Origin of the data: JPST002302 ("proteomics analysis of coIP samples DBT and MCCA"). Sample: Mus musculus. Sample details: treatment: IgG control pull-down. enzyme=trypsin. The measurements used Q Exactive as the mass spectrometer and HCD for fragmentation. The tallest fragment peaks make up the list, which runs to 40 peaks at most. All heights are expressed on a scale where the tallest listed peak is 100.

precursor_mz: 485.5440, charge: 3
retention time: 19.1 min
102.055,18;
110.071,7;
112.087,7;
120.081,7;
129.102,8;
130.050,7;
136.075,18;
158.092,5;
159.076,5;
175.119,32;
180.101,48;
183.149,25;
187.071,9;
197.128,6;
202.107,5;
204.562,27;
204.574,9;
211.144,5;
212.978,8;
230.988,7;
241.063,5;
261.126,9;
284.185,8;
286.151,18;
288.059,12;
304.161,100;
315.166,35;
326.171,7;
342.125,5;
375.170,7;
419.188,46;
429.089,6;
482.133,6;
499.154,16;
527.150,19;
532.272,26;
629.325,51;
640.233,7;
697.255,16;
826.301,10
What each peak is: nothing assigned
Match: unassigned